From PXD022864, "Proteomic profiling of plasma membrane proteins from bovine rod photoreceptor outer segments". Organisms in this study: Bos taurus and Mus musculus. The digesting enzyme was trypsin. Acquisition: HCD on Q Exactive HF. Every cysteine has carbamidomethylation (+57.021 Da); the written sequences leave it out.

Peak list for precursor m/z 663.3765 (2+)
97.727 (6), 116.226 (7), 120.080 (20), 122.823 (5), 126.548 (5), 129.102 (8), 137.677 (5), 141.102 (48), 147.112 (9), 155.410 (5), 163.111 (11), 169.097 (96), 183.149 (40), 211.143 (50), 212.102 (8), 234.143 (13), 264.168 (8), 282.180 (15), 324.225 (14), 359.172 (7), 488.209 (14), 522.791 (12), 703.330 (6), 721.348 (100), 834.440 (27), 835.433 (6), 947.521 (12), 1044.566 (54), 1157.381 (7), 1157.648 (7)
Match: APLPLLPNFESK, very high, 99%
Theoretical neutral mass: 1324.7391 Da; Error: -0.5 ppm; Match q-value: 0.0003; Protein match: Lebercilin (Lca5, Q80ST9); Location: 486-497; Taxon: Mus musculus; Precursor neutral mass: 1324.738 Da
Fragment assignments: {"y1 +K": 147.112, "y2 +S": 234.143, "y6": 721.348, "y7 +L": 834.440, "y8 +L": 947.521, "y9 +P": 1044.566, "y9^2": 522.791, "y10 +L": 1157.648, "b2 +AP": 169.097, "b3 +L": 282.180, "y1-H2O": 129.102, "y6-H2O": 703.330, "b3-H2O": 264.168, "a2": 141.102, "internal PL-CO": 183.149, "internal PL": 211.143, "internal PN": 212.102, "internal LPL": 324.225, "internal PNF": 359.172, "internal PNFE": 488.209, "immonium F": 120.080}